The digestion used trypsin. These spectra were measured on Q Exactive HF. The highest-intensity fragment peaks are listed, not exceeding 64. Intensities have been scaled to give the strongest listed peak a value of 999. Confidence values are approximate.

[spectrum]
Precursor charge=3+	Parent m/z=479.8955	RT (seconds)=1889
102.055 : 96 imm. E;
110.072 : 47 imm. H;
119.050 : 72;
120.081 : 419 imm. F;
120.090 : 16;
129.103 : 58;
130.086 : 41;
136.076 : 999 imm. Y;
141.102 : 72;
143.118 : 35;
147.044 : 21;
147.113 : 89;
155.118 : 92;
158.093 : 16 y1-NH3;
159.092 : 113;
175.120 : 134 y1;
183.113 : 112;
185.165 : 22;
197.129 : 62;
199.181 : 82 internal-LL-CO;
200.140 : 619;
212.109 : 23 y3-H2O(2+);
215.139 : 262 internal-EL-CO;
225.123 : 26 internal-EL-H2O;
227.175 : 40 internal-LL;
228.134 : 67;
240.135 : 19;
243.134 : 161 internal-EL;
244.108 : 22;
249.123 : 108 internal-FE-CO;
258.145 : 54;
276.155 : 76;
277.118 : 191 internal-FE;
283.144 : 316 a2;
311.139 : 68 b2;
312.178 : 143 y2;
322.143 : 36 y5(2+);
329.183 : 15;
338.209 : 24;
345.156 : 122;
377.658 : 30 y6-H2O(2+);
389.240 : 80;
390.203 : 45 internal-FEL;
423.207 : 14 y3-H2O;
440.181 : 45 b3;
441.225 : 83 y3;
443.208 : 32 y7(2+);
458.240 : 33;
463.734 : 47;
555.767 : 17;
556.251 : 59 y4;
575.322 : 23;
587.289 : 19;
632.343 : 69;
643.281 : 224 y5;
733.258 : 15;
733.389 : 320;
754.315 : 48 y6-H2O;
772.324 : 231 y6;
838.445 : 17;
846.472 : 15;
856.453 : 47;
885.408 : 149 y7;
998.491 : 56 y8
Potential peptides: {"YFELLESDEHR": "99%"}
Elemental formula: C64H92N16O22
Mass error: +5.2 ppm
Matched intensity: 62%
Bonds covered: 9 of 10
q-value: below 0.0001
Neutral mass: 1436.665 Da
Stretches of unproven order: Y1-F2